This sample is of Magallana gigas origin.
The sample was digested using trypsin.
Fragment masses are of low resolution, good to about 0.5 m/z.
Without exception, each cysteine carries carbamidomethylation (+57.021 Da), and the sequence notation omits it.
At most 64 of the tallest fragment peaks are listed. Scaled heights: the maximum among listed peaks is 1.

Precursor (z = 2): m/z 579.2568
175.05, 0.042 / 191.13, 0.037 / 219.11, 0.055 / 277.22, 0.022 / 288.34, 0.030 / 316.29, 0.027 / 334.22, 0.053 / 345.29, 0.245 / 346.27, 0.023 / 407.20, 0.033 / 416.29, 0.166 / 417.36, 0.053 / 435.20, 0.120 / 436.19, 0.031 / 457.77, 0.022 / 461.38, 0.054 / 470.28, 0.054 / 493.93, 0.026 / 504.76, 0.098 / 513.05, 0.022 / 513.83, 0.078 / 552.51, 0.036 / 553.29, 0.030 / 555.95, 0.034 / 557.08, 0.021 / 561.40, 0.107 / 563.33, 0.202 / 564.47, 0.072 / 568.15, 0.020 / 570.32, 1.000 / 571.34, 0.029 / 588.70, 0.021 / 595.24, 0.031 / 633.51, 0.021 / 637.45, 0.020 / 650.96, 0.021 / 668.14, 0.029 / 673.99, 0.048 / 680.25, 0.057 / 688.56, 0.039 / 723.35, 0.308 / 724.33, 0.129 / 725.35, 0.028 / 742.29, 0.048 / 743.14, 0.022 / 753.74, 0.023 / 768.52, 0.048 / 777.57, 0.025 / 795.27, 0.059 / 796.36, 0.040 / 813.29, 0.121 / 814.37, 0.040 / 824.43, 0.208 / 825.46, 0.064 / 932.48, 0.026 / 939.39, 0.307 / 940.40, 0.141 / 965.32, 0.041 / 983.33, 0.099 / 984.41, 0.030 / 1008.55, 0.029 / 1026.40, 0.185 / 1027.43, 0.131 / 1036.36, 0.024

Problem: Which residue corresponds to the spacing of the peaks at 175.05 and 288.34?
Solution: The two peaks differ by 113.29; this matches leucine or isoleucine (L/I), residue mass 113.08.

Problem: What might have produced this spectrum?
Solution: MSDTCFAGIR
Est. probability: 99%

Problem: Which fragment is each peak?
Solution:
- y1, 175.05
- a2, 191.13
- b2, 219.11
- y2, 288.34
- b3, 334.22
- y3, 345.29
- a4, 407.20
- y4, 416.29
- y4+i, 417.36
- b4, 435.20
- b4+i, 436.19
- y8^2, 470.28
- y9-H2O^2, 504.76
- y9^2, 513.83
- y5, 563.33
- y5+i, 564.47
- precursor-H2O^2, 570.32
- b5, 595.24
- y6, 723.35
- y6+i, 724.33
- b6, 742.29
- b6+i, 743.14
- b7-H2O, 795.27
- b7-H2O+i, 796.36
- b7, 813.29
- b7+i, 814.37
- y7, 824.43
- y7+i, 825.46
- y8, 939.39
- y8+i, 940.40
- b9-H2O, 965.32
- b9, 983.33
- b9+i, 984.41
- y9-H2O, 1008.55
- y9, 1026.40
- y9+i, 1027.43

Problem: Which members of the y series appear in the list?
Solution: y1, y2, y3, y4, y5, y6, y7, y8 and y9.

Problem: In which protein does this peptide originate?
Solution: CUB domain-containing protein (CGI_10018548, K1QZK9), residues 179 to 188.

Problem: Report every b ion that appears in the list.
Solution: b2, b3, b4, b5, b6, b7 and b9.